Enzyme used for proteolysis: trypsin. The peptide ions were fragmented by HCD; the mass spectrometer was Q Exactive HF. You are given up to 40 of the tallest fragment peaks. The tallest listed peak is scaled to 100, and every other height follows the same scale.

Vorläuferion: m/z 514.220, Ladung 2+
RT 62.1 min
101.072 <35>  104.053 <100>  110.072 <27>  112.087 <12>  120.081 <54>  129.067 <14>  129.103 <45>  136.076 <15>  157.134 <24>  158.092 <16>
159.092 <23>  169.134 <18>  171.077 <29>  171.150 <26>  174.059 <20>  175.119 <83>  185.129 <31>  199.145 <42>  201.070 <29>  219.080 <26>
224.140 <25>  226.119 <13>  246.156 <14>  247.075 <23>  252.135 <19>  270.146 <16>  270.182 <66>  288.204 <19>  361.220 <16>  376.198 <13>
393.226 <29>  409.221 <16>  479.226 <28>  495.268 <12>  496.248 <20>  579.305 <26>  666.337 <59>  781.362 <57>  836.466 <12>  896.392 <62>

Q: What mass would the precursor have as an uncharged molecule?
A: 1026.425 Da. Working: subtract the proton mass 1.00728 from the m/z, then multiply by 2.

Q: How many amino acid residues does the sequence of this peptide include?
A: 8 residues in total.

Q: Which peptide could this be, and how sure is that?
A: MDDSWFAR [almost certain, 99%]

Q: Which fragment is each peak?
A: 104.053 is immonium M; 112.087 is immonium R-NH3; 120.081 is immonium F; 158.092 is y1-NH3; 159.092 is immonium W; 175.119 is y1; 219.080 is a2; 246.156 is y2; 247.075 is b2; 376.198 is y3-NH3; 393.226 is y3; 579.305 is y4; 666.337 is y5; 781.362 is y6; 896.392 is y7

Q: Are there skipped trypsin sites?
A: No, none.

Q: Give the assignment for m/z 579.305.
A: Peak at m/z 579.305, assigned y4: the last 4 residues (WFAR), charge 1+.

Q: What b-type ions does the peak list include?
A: b2.